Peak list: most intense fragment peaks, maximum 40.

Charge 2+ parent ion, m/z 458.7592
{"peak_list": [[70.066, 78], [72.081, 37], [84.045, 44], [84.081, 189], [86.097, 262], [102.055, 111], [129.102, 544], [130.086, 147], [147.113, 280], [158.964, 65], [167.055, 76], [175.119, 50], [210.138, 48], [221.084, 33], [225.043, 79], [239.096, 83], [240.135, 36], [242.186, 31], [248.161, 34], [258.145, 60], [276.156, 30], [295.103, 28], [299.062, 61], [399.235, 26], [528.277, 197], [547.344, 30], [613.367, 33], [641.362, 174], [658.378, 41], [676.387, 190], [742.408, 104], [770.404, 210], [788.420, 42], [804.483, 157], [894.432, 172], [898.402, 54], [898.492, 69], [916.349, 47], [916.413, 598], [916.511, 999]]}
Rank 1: RLEELEK - 99%
Mods: none | Formula: C39H69N11O14 | Monoisotopic mass: 915.5025 Da | Share of listed intensity explained: 61% | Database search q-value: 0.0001 | Order not fixed by the main ion series: R1-E3
Assigned peaks: y1 147.113, y2 276.156, b3 399.235, b4 528.277, b5 641.362, b6 770.404, y1-H2O 129.102, y1-NH3 130.086, y2-H2O 258.145, a5 613.367, a6 742.408, precursor 916.511, imm(E-H2O) 84.045, imm(K-NH3) 84.081, imm(L/I) 86.097, imm(E) 102.055

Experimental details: Species: Nitrososphaera viennensis EN76. Sample conditions: strain: EN76; material: membrane fraction; medium: freshwater medium with ammonium chloride and pyruvate; setting: continuous bioreactor culture; extract: n-dodecyl-beta-D-maltoside solubilised membrane proteins, gel bands. Digestion was done with trypsin. Data acquired on Q Exactive HF. These are deconvoluted peaks, so an ion of higher charge, the precursor included, can appear at its 1+ m/z.